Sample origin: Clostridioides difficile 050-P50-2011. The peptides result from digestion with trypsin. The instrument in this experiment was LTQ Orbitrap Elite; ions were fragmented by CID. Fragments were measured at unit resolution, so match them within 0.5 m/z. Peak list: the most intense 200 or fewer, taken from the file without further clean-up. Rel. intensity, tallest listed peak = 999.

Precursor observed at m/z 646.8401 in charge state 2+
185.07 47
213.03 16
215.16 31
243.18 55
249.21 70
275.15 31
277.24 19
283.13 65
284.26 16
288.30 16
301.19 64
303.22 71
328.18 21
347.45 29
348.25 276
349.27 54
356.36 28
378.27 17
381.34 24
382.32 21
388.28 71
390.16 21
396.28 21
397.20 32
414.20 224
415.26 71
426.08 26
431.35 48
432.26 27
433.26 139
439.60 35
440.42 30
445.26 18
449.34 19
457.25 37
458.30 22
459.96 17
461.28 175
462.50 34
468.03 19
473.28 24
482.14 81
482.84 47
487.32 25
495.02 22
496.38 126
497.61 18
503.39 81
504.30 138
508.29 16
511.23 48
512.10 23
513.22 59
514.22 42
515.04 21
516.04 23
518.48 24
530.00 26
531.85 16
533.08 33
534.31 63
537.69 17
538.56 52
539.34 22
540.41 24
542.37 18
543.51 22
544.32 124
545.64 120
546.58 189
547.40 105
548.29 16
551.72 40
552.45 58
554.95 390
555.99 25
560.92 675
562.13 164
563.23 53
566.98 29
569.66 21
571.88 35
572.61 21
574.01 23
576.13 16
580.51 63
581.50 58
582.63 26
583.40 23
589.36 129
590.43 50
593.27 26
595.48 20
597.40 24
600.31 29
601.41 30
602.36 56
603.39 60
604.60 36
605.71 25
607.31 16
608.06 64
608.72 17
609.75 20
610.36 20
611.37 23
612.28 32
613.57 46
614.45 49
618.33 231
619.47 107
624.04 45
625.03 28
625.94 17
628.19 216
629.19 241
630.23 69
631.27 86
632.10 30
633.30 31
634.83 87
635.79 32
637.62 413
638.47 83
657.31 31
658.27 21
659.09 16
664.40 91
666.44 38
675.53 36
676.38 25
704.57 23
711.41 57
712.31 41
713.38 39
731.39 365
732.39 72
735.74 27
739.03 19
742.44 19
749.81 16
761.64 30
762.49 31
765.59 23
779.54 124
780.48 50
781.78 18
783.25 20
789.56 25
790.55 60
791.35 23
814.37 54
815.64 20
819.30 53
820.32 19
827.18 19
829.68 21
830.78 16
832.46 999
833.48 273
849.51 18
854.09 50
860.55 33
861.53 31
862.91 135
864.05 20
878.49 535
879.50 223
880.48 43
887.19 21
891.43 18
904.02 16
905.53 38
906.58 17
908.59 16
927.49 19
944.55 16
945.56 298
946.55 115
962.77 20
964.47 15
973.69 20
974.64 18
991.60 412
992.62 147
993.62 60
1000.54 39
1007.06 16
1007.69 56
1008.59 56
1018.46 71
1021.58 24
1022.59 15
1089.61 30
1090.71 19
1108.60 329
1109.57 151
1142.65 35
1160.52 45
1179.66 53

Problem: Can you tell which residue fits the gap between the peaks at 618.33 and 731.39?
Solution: The gap equals 113.06 and corresponds to leucine or isoleucine (L/I), which has a residue mass of 113.08.

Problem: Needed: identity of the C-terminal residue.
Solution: Lysine, written K.

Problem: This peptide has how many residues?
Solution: Peptide length = 12 residues.

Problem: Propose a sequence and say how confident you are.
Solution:
1) IAYITIDDGPSK: near certain, 99%

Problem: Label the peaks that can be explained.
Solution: 388.28 is y4, 503.39 is y5, 618.33 is y6, 731.39 is y7, 832.46 is y8, 945.56 is y9, 1108.60 is y10, 554.95 is y10(2+), 1179.66 is y11, 348.25 is b3, 461.28 is b4, 675.53 is b6, 790.55 is b7, 905.53 is b8, 600.31 is y6-18, 544.32 is b5-18, 433.26 is a4, 637.62 is p-18(2+), 619.47 is y6 isotope, 732.39 is y7 isotope, 833.48 is y8 isotope, 906.58 is b8 isotope, 946.55 is y9 isotope, 1109.57 is y10 isotope

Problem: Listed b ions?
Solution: b3, b4, b6, b7 and b8.

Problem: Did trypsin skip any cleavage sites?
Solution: No, none.

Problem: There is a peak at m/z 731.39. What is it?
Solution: That's y7 at m/z 731.39, in other words the last 7 residues (IDDGPSK), charge 1+.